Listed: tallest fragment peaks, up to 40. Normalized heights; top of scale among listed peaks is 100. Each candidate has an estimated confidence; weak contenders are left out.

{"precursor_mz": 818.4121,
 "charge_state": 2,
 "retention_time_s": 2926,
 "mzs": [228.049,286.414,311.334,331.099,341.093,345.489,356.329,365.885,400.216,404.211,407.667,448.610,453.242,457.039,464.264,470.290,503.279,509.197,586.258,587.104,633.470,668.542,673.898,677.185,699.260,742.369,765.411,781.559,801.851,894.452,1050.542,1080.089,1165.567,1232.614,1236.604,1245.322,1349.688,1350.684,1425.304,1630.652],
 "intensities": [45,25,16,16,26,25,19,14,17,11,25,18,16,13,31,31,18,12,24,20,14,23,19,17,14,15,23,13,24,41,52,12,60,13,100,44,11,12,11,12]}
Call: TGGAIADGVEYVVEAGK
Probability correct: 99%
Modified residues: none | Elemental formula: C71H114N18O26 | Precursor mass error: -3.4 ppm | Share of listed intensity explained: 41% | Bond coverage: 8 of 16 | Protein's organism: Bombyx mori | Observed mass: 1634.810 Da | Order not fixed by the main ion series: T1-A4, G8-V9, Y11-V12, E14-K17
Matched peaks: b5 at 400.216; y4 at 404.211; b6-H2O at 453.242; y5 at 503.279; b9 at 742.369; y7 at 765.411; y8 at 894.452; y10 at 1050.542; y11 at 1165.567; b13 at 1232.614; y12 at 1236.604; y13 at 1349.688; y13 13C at 1350.684

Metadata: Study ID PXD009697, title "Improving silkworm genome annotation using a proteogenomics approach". Organism(s): Bombyx mori. Digestion was done with trypsin. Measurements were performed with LTQ Orbitrap as the instrument.